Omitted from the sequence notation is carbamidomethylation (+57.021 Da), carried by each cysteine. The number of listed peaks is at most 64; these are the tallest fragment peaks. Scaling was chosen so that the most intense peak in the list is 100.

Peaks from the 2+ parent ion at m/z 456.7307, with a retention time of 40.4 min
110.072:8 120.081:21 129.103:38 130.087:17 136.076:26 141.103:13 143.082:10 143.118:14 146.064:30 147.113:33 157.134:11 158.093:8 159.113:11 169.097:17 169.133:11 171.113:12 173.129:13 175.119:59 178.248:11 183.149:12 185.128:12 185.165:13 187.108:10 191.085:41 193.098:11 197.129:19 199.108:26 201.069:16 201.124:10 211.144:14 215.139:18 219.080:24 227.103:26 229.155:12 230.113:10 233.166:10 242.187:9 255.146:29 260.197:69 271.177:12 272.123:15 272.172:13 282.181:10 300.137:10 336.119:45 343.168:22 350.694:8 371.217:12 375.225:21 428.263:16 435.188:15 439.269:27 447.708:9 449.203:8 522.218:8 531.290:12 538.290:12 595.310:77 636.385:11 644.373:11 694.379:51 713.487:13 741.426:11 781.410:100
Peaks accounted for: 147.113 -> y1 | 260.197 -> y2 | 375.225 -> y3 | 538.290 -> y4 | 595.310 -> y5 | 694.379 -> y6 | 781.410 -> y7 | 219.080 -> b2 | 129.103 -> y1-H2O | 130.087 -> y1-NH3 | 242.187 -> y2-H2O | 201.069 -> b2-H2O | 300.137 -> b3-H2O | 191.085 -> a2 | 336.119 -> int(GYD) | 435.188 -> int(VGYD) | 449.203 -> int(GYDL) | 136.076 -> immonium Y
Peptide matches: {"MSVGYDLK": 0.99}
Theoretical neutral mass: 911.4423 Da
Precursor mass error: +5.0 ppm
Backbone bonds with an ion: 7 of 7
Observed mass: 911.447 Da

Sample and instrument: Sample from Moorella thermoacetica ATCC 39073. Conditions of this sample: strain: ATCC 39073. Enzyme used for proteolysis: trypsin. Note that the data were acquired on Orbitrap Fusion Lumos with HCD fragmentation.